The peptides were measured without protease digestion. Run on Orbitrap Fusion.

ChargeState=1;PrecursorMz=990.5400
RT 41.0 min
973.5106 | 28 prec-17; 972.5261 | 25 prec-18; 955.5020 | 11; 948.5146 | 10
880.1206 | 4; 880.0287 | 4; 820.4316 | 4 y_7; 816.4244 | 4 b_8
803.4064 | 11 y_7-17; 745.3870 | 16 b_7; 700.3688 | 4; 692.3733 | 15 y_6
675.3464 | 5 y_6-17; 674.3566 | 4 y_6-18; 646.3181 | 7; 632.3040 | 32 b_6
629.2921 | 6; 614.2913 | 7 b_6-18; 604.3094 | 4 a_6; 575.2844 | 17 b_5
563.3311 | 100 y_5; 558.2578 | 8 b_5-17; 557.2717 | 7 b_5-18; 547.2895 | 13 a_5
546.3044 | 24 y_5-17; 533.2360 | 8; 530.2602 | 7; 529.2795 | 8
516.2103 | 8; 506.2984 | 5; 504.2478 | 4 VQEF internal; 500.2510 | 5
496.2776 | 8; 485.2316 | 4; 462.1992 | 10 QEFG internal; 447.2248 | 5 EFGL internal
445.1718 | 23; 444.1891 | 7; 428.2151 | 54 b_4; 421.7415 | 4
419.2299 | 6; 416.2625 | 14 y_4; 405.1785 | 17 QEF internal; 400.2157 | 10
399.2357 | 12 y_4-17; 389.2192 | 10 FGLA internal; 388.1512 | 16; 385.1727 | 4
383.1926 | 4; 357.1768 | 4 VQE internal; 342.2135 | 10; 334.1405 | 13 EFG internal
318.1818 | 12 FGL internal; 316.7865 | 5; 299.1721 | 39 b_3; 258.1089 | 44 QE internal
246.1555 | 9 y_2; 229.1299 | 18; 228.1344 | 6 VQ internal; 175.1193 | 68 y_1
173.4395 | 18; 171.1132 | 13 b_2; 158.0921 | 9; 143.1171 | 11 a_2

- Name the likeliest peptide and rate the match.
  {"AVQEFGLAR": "99%"}